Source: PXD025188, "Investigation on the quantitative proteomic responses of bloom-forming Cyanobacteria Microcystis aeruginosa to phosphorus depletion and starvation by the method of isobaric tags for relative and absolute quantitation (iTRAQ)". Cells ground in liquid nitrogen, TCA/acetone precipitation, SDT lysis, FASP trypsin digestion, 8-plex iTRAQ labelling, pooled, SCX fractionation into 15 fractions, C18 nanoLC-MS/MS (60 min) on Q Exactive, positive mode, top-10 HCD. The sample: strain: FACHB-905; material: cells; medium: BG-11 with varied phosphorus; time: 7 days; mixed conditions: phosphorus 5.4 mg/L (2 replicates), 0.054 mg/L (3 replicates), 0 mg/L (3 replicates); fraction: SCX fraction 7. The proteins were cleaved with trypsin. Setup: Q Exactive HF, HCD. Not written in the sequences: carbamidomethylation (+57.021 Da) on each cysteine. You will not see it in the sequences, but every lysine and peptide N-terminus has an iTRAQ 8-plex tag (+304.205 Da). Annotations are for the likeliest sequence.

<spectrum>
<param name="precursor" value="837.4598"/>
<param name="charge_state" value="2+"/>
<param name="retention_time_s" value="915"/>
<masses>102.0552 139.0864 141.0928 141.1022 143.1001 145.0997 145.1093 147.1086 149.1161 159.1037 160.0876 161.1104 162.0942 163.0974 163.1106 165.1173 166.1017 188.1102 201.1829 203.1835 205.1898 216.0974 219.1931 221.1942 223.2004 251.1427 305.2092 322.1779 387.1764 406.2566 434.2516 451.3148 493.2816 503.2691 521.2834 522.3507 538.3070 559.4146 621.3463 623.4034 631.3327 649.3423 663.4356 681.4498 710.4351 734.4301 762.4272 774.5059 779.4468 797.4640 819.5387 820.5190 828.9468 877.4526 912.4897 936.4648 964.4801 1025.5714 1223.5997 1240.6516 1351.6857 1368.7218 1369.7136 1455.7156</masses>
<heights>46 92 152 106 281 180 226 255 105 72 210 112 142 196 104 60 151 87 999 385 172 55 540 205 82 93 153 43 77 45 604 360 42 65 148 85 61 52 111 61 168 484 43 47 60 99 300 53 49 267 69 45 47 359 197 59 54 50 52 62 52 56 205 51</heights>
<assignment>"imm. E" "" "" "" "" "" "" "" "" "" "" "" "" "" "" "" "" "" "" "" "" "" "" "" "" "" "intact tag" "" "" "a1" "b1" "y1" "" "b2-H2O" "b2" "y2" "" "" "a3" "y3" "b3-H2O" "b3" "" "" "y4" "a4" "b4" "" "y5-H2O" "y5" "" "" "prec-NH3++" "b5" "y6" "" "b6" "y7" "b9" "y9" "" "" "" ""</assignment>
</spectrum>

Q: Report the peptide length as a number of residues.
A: 10 residues.

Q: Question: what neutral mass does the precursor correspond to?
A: The neutral mass is 1672.905 Da, from (m/z − 1.00728) × 2.

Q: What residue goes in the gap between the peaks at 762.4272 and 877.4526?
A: Gap: 115.0254 | Match: asparagine (N) with deamidation | Residue mass: 115.0269

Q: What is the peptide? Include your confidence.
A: ESQIN(+0.98)SSTAK
How sure: confident
Alternatives: nothing close

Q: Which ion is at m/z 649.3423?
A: The peak at m/z 649.3423 is b3: the first 3 residues (ESQ), charge 1+.

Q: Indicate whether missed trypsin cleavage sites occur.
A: None present.